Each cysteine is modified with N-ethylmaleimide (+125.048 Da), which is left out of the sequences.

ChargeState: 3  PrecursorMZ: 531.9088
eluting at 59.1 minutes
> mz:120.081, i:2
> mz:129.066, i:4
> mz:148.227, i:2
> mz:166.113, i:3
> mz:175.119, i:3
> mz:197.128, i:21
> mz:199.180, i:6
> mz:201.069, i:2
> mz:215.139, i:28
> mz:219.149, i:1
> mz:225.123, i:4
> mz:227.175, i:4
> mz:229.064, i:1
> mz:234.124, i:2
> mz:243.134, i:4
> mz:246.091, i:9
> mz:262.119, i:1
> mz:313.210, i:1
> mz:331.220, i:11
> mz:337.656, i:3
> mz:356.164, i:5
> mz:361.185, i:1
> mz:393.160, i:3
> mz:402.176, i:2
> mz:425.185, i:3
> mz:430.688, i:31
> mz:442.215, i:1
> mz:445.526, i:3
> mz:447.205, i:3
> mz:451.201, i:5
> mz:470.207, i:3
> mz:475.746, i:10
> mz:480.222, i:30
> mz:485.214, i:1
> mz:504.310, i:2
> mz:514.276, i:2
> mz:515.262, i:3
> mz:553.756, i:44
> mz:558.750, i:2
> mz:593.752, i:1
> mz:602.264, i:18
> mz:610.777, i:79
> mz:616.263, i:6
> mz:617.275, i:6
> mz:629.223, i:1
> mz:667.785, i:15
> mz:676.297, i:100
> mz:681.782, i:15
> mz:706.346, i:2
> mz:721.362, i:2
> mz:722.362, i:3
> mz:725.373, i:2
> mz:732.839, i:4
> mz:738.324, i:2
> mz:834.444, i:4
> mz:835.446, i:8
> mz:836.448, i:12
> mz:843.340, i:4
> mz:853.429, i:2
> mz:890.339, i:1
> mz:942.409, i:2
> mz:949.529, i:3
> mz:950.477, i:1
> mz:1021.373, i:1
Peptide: EIMNFVGECDRR
Confidence in the match: 0.99
Alternative assignments: none found
Mods: only the fixed ones
Molecular formula: C66H104N20O22S2
Calculated mass: 1592.7075 Da
Error: -1.9 ppm
Share of listed intensity explained: 75%
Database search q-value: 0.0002
Stretches of unproven order: C9-D10
Fragment annotation: 120.081: immonium F, 166.113: y2^2, 175.119: y1, 215.139: a2, 225.123: b2-H2O, 234.124: internal NF-CO, 243.134: b2, 246.091: internal MN, 262.119: internal NF, 313.210: y2-H2O, 331.220: y2, 337.656: y4^2, 356.164: b3-H2O, 361.185: internal NFV, 393.160: internal MNF, 402.176: y5^2, 430.688: y6^2, 451.201: y10^3, 470.207: b4-H2O, 480.222: y7^2, 553.756: y8^2, 602.264: y9-NH3^2, 610.777: y9^2, 617.275: b5-H2O, 667.785: y10-NH3^2, 676.297: y10^2, 732.839: y11^2, 843.340: y6-NH3, 942.409: y7-NH3

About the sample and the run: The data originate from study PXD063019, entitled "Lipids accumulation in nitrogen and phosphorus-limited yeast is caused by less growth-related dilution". The study covers Yarrowia lipolytica and Rhodotorula toruloides. Digestion of the proteins employed trypsin. Acquired with HCD fragmentation.